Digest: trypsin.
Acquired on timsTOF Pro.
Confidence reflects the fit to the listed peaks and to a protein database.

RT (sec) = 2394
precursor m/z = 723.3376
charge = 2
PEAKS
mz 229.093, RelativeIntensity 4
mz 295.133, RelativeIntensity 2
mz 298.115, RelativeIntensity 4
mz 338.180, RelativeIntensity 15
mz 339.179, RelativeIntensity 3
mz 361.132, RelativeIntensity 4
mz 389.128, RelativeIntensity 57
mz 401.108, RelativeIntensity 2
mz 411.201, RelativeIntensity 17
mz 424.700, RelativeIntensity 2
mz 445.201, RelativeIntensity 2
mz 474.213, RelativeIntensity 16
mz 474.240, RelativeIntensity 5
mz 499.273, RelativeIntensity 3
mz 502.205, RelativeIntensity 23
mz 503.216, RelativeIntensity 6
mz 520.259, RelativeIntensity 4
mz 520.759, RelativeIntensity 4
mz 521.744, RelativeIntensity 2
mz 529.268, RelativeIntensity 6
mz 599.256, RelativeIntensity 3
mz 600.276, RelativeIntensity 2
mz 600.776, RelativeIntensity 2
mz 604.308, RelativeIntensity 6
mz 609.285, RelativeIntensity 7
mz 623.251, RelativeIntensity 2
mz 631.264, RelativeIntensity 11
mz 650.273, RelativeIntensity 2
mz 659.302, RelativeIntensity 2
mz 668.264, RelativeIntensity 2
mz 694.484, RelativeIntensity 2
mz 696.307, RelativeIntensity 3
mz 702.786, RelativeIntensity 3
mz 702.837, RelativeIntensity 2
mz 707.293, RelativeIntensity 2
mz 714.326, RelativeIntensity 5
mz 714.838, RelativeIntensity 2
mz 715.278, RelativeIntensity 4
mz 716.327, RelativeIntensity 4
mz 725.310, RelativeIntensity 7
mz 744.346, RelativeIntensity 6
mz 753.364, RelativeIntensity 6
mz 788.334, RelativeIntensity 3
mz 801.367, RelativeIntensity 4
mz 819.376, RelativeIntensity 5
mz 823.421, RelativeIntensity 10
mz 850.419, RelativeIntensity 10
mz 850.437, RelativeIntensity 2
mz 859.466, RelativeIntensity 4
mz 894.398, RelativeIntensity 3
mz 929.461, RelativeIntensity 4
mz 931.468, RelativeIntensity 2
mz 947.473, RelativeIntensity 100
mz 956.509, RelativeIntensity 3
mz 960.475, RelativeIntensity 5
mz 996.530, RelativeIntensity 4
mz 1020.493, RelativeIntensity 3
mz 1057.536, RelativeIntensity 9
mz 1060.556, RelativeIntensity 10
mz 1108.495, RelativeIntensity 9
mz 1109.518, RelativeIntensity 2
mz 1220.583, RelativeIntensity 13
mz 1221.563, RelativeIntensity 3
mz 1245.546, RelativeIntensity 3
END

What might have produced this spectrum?
IDC[Carbamidomethyl]PHTGIVDYR (confidence 99%)

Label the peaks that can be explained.
338.180 y2+, 520.259 y9-H2O++, 520.759 y9-NH3++, 529.268 y9++, 600.276 y10-H2O++, 600.776 y10-NH3++, 609.285 y10++, 623.251 b5+, 714.326 precursor-H2O++, 823.421 y7+, 894.398 b8+, 960.475 y8+, 1057.536 y9+, 1108.495 b10+

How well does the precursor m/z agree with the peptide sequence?
That is an error of -11.2 ppm, since the calculated m/z is 723.3457.

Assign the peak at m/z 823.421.
m/z 823.421 is y7+: the last 7 residues (TGIVDYR), charge 1+.

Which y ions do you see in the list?
y2, y7, y8, y9 and y10.